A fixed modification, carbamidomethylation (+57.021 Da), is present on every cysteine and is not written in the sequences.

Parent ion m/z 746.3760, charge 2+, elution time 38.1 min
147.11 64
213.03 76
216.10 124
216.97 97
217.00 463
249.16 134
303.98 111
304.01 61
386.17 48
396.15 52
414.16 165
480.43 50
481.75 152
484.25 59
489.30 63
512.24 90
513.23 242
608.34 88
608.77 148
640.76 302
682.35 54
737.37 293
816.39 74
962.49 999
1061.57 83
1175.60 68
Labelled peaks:
147.11 y1
608.34 y5
737.37 y6
962.49 y8
481.75 y8²⁺
1061.57 y9
1175.60 y10
682.35 y12²⁺
216.10 b2
414.16 b4-NH3
512.24 b5-H2O
513.23 b5-NH3
What it could be:
1) QSTNVPQEGQYLK, firm
Chemical formula: C64H102N18O23; Calculated monoisotopic mass: 1490.7365 Da; Bonds covered: 8 of 12; From protein: Cell adhesion molecule 2a isoform X1 (cadm2a, A0A8M2B1M0); Protein positions: 245-257; Protein's organism: Danio rerio; Precursor neutral mass: 1490.737 Da; Stretches of unproven order: P6-Q7, G9-L12

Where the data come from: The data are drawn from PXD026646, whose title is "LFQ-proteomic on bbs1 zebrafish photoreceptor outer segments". Taxon: Danio rerio. Experimental condition: material: photoreceptor outer segments (retina); genotype: bbs1 knockout; time: adult, 5 months; extract: sucrose gradient enriched outer segments. The protease used was trypsin. Data were collected with HCD fragmentation on Q Exactive HF.